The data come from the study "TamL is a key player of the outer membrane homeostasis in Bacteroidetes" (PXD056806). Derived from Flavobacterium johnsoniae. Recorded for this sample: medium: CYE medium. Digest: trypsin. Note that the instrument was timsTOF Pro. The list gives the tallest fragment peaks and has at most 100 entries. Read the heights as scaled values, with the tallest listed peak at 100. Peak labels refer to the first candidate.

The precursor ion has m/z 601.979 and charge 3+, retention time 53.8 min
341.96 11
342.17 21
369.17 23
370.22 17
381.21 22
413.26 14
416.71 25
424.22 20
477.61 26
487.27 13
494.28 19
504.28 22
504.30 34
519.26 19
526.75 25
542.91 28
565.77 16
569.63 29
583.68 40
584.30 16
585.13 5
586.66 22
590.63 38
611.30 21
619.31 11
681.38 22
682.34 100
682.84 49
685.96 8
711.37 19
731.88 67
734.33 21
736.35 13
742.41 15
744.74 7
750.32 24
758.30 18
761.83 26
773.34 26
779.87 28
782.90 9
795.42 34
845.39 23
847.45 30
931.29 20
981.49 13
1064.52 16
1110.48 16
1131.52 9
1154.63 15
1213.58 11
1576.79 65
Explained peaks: 504.28 [y4]; 619.31 [y5 +D]; 734.33 [y6 +D]; 424.22 [y7^2 +I]; 682.34 [y12^2]; 731.88 [y13^2 +V]; 1576.79 [y14 +N]; 342.17 [b4]; 742.41 [b8]; 487.27 [y4-NH3]
Best candidate: GGLNVSTLTNIDDNRSK (0.99)
Modified residues: none
Chemical formula: C73H126N24O29
Calculated mass: 1802.9123 Da
Share of listed intensity explained: 29%
Source protein: Outer membrane protein beta-barrel domain-containing protein (SAMN05444388_101864, A0A1M5HHW4)
Protein's organism: Flavobacterium johnsoniae
Observed mass: 1802.915 Da